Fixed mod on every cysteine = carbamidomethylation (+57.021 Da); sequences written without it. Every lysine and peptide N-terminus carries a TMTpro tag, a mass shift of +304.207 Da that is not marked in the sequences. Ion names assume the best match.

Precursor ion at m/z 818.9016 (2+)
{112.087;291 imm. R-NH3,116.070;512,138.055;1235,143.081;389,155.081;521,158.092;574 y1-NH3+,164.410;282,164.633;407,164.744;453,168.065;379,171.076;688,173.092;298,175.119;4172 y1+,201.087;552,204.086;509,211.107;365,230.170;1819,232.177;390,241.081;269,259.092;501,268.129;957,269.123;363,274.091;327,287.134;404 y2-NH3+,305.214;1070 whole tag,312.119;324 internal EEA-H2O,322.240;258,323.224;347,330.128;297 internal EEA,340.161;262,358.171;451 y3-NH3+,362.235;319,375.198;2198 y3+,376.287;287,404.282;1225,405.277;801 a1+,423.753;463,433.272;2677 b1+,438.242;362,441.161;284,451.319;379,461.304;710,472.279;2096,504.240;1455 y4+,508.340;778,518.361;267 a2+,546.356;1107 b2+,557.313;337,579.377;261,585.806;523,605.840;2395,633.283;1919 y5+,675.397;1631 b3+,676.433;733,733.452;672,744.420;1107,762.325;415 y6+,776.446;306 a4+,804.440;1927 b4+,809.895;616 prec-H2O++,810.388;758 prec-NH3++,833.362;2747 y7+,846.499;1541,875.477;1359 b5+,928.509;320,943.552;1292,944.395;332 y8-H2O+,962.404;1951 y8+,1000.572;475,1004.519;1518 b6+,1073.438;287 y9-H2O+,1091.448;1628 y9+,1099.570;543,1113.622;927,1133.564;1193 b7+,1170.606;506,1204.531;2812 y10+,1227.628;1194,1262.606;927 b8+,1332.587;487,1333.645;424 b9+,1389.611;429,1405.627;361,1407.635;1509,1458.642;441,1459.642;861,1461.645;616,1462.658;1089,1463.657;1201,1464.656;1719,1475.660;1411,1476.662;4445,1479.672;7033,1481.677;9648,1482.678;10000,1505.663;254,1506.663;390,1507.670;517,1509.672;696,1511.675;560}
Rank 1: QLEEAEEEAQ[+0.9840]R, almost certain
Modified residues: deamidation on Q10
Error: -1.6 ppm
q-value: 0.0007
Source protein: Myosin-9 (MYH9, P35579)
Species: Homo sapiens
Precursor neutral mass: 1635.789 Da
Order taken from the database: none

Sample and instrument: Species sampled: Homo sapiens. Enzyme used for proteolysis: trypsin. Instrument: Orbitrap Exploris 480, HCD.